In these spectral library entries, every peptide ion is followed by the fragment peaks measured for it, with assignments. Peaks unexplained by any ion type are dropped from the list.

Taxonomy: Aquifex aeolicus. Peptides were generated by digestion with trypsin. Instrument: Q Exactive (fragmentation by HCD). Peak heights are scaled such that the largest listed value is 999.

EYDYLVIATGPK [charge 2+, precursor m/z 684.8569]
(185.165 : 59) (int(LV-CO)), (213.159 : 78) (int(LV)), (226.154 : 61) (y2-H2O), (244.165 : 216) (y2), (249.159 : 84) (int(YL-CO)), (251.102 : 164) (int(YD-CO)), (265.118 : 837) (a2), (275.102 : 441) (b2-H2O),
(277.154 : 78) (int(YL)), (279.097 : 174) (int(YD)), (293.112 : 116) (b2), (301.187 : 375) (y3), (390.129 : 591) (b3-H2O), (392.182 : 137) (int(DYL)), (402.235 : 427) (y4), (408.139 : 239) (b3),
(442.161 : 58) (int(YDY)), (473.272 : 506) (y5), (491.249 : 69) (int(DYLV)), (553.192 : 280) (b4-H2O), (586.356 : 999) (y6), (666.279 : 78) (b5-H2O), (798.508 : 980) (y8), (961.572 : 419) (y9),
(1076.596 : 647) (y10)
Est. probability: 99%

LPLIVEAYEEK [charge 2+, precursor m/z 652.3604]
(183.149 : 680) (a2), (199.180 : 110) (int(LI-CO)), (201.123 : 36) (int(VE-CO)), (211.144 : 971) (b2), (213.159 : 40) (int(IV)), (227.175 : 73) (int(LI)), (229.118 : 56) (int(VE)), (258.144 : 121) (y2-H2O),
(259.092 : 46) (int(EE)), (276.155 : 164) (y2), (293.111 : 32) (int(YE)), (296.232 : 29) (a3), (300.155 : 38) (int(VEA)), (324.228 : 623) (b3), (364.150 : 31) (int(EAY)), (387.187 : 69) (y3-H2O),
(405.197 : 81) (y3), (409.317 : 106) (a4), (413.239 : 37) (int(IVEA)), (423.296 : 105) (int(PLIV)), (437.313 : 101) (b4), (493.194 : 43) (int(EAYE)), (536.385 : 33) (b5), (552.340 : 58) (int(PLIVE)),
(568.262 : 149) (y4), (595.818 : 422) (y10++), (623.377 : 54) (int(PLIVEA)), (639.297 : 236) (y5), (750.326 : 33) (y6-H2O), (768.341 : 368) (y6), (867.407 : 999) (y7), (980.491 : 894) (y8),
(1093.576 : 577) (y9), (1190.631 : 176) (y10)
Est. probability: 99%

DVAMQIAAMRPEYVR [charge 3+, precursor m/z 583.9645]
(175.089 : 49) (int(AM-CO)), (175.119 : 175) (y1), (187.108 : 890) (a2), (203.085 : 66) (int(AM)), (215.103 : 473) (b2), (260.106 : 53) (int(MQ)), (286.140 : 232) (b3), (331.144 : 99) (int(AMQ)),
(511.265 : 111) (y8++), (546.785 : 298) (y9++), (603.326 : 327) (y10++), (663.344 : 115) (y5), (667.355 : 430) (y11++), (732.876 : 422) (y12++), (768.393 : 999) (y13++), (931.429 : 108) (b9),
(1075.536 : 57) (y9-NH3)
Est. probability: 99%